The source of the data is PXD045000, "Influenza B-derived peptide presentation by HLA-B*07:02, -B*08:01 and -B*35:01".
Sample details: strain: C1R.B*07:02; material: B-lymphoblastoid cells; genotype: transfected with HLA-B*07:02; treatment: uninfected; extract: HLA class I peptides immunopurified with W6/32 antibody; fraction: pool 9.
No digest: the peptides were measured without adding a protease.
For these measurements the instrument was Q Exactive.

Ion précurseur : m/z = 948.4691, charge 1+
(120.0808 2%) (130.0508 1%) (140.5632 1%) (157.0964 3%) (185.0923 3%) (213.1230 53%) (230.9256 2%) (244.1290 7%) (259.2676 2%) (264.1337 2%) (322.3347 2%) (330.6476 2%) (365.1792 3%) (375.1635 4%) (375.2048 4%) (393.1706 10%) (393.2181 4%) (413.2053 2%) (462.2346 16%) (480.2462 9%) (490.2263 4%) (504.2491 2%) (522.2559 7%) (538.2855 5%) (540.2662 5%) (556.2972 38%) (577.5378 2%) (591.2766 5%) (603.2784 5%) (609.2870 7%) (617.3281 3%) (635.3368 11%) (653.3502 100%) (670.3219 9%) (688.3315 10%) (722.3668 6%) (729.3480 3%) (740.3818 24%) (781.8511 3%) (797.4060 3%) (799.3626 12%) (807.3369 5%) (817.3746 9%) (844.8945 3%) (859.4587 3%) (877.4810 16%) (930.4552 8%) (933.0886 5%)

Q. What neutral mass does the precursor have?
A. Neutral mass = 1 × (m/z − 1.00728) = 947.462 Da.

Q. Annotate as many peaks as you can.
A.
556.2972	y5
653.3502	y6
740.3818	y7
393.1706	b4
490.2263	b5
688.3315	b7
817.3746	b8
538.2855	y5-H2O
635.3368	y6-H2O
722.3668	y7-H2O
375.1635	b4-H2O
670.3219	b7-H2O
799.3626	b8-H2O
365.1792	a4
462.2346	a5
930.4552	precursor-H2O
157.0964	PS-CO internal
185.0923	PS internal
522.2559	PPPTE internal

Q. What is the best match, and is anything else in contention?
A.
#1 [Gln->pyro-Glu]-QPSPPPTEL (99%)

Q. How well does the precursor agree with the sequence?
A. By calculation the m/z is 948.4673, which means an error of +1.9 ppm.